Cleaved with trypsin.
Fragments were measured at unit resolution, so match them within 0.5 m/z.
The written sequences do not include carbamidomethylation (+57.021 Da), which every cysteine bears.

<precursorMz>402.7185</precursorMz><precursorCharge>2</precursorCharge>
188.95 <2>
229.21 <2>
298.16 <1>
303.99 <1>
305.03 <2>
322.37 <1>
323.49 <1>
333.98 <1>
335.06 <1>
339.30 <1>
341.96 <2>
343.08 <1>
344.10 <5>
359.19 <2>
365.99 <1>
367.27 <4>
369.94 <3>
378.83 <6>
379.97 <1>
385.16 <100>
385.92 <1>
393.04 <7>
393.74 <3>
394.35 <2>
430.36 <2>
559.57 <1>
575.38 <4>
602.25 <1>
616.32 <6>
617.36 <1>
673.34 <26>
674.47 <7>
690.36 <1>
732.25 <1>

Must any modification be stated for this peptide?
No, there is none to report.

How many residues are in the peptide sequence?
8 residues long.

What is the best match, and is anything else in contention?
MGDAAIVK
Probability: 0.99
Alternative assignments: nothing close

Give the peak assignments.
y(7) 673.34, y(7) iso1 674.47, y(6) 616.32, precursor-H2O 2+ 393.74, y(2)-NH3 229.21, y(6) iso1 617.36

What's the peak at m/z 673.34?
m/z 673.34: y(7), the last 7 residues (GDAAIVK), charge 1+.

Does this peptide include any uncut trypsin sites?
No missed sites.

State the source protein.
Elongation factor 1-alpha (M408DRAFT_325599, A0A0C2XZ00), residues 394 to 401.

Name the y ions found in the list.
y6 and y7.